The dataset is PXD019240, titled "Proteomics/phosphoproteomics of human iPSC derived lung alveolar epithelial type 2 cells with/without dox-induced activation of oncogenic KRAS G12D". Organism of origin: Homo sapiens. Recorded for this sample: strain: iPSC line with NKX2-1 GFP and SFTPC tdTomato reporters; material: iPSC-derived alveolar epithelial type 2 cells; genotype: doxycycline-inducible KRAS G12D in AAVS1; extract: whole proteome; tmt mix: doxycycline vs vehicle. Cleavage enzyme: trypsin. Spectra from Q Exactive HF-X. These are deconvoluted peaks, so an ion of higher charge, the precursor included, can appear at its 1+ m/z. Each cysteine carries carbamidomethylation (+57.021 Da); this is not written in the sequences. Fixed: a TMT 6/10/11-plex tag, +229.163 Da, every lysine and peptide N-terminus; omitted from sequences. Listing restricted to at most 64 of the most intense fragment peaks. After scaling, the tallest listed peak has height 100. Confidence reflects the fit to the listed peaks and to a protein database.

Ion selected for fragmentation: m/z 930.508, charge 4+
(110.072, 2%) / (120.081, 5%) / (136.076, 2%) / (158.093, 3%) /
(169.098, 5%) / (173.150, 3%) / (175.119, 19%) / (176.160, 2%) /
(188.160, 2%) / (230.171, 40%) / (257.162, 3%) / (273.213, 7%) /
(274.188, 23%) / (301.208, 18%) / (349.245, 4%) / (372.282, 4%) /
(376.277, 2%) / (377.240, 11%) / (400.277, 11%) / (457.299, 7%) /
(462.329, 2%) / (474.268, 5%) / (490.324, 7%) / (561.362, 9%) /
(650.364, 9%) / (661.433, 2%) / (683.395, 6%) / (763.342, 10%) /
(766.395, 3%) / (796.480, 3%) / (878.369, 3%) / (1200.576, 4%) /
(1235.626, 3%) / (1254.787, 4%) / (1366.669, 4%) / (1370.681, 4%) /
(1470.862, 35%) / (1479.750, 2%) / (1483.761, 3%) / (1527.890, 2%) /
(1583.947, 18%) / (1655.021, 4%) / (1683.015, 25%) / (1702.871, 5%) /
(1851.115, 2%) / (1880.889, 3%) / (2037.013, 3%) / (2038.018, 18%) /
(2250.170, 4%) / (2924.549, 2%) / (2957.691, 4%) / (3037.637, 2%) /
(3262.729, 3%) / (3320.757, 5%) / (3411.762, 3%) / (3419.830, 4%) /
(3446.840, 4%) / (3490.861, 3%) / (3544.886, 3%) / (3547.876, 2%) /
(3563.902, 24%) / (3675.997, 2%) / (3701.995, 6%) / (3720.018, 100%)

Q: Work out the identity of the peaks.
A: 175.119 (y1) | 274.188 (y2) | 474.268 (y4) | 763.342 (y6) | 878.369 (y7) | 1235.626 (y8) | 1366.669 (y9) | 1479.750 (y10) | 2037.013 (y15) | 3262.729 (y24) | 301.208 (b1) | 400.277 (b2) | 457.299 (b3) | 683.395 (b5) | 796.480 (b6) | 1254.787 (b8) | 1470.862 (b10) | 1583.947 (b11) | 1683.015 (b12) | 1851.115 (b14) | 3544.886 (b26) | 158.093 (y1-NH3) | 257.162 (y2-NH3) | 273.213 (a1) | 372.282 (a2) | 1655.021 (a12) | 169.098 (int. PA) | 120.081 (immonium F) | 230.171 (tag ion)

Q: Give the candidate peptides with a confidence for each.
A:
1. AVGPEITKTDLVPAFQNLMKDCEAEVR, 99%

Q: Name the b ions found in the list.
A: b1, b2, b3, b5, b6, b8, b10, b11, b12, b14 and b26.

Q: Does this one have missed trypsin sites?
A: The count is 2, after K8 and K20.